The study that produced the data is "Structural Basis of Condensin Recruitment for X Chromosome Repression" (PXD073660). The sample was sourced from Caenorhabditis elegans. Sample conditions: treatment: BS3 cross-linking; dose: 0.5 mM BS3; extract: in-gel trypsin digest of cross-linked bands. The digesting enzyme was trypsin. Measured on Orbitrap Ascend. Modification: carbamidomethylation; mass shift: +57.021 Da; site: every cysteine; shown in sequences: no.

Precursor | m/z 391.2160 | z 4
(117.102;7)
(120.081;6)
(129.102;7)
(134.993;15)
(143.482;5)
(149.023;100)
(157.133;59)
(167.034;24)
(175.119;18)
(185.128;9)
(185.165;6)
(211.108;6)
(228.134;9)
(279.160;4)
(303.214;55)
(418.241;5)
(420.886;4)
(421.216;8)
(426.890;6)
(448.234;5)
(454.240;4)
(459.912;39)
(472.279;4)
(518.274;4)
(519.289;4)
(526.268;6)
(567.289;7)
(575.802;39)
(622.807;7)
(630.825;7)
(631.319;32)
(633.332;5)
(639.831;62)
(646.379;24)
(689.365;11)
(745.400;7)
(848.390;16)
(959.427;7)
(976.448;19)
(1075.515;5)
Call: AIVQVRFDNTDKR
Reliability: 99%
Modifications: none
Chemical formula: C67H112N22O21
Theoretical neutral mass: 1560.8372 Da
Precursor error: -1.5 ppm
Explained intensity: 58%
Backbone bonds with an ion: 9 of 12
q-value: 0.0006
Taxon: Caenorhabditis elegans
Measured neutral mass: 1560.835 Da
Order not shown by the fragments: A1-I2, R6-D8
Marked peaks: y10^2 (639.831); a2 (157.133); y2 (303.214); y11^3 (459.912); y9^2 (575.802); y10-NH3^2 (631.319); y1 (175.119); y11^2 (689.365); b2 (185.128); int. VQ (228.134); y9-NH3^2 (567.289); y10-H2O^2 (630.825); y10^3 (426.890); imm F (120.081); y8^2 (526.268); y3 (418.241); y5 (633.332); y4 (519.289); int. VRFD (518.274)